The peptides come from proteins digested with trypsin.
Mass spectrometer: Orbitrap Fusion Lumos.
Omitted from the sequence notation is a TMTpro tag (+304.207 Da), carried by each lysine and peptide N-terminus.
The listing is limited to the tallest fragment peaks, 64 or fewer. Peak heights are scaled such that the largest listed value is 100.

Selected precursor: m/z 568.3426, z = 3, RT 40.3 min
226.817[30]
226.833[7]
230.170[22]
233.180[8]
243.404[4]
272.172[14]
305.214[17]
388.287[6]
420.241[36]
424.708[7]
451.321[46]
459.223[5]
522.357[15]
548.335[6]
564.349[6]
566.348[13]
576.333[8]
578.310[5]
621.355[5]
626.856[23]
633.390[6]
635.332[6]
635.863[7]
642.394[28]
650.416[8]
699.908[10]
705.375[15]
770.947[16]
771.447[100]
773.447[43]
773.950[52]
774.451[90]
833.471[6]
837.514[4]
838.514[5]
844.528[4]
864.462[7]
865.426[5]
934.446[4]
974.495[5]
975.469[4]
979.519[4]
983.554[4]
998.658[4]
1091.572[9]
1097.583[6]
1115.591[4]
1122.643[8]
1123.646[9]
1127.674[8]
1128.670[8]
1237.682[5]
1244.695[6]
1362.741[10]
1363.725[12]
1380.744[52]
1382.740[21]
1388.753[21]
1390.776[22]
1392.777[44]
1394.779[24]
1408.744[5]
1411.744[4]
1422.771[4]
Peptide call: DGVEKDK (98%)
Modifications: only the fixed ones | Formula: C56[13C]21H130N12[15N]6O23 | Error: -1.4 ppm | Explained intensity: 21% | Cleavages seen: 5 of 6 | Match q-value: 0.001 | Precursor neutral mass: 1702.006 Da | Stretches of unproven order: G2-V3
What each peak is: 305.21 whole tag, 420.24 b1, 451.32 y1, 548.34 a3, 564.35 y4²⁺, 566.35 y2, 576.33 b3, 626.86 b6²⁺, 633.39 y6-H2O²⁺, 642.39 y6²⁺, 705.38 b4, 998.66 y3